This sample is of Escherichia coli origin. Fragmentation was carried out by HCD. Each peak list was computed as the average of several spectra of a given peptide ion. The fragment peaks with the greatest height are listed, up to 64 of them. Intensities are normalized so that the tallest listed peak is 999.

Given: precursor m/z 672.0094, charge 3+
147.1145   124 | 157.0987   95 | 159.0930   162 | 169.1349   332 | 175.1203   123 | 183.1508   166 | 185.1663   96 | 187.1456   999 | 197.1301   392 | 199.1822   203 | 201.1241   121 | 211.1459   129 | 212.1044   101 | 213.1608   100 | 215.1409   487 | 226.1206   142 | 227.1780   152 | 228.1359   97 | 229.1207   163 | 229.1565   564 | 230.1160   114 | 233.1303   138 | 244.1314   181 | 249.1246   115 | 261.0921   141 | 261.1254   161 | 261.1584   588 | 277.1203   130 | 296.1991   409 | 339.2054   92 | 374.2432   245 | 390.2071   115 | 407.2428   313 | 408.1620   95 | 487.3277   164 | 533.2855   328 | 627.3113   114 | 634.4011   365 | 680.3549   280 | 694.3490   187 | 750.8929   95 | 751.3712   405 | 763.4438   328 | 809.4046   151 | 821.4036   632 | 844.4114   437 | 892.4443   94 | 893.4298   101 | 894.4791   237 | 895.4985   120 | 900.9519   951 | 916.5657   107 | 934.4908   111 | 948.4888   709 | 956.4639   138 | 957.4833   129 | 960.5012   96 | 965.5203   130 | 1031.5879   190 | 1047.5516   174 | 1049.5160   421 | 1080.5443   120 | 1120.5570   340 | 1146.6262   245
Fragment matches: y8-NH3 (948.4888), b7 (821.4036), y2 (261.1584), b9 (1049.5160), y5 (634.4011), b10 (1120.5570), y6 (763.4438), b3 (407.2428), y3 (374.2432), y7 (894.4791), y2-NH3 (244.1314), y4 (487.3277), y8 (965.5203), y1 (147.1145), y9 (1080.5443), int. EFL (390.2071), b8 (934.4908), b1 (157.0987), int. MEF (408.1620)
Ranking:
1) (carb)-IIHPMGEIDAMEFLINK (99%)
Chemical formula: C90H144N22O26S2 | Calculated monoisotopic mass: 2013.0064 Da | Explained intensity: 34% | Backbone bonds with an ion: 12 of 16 | Species: Escherichia coli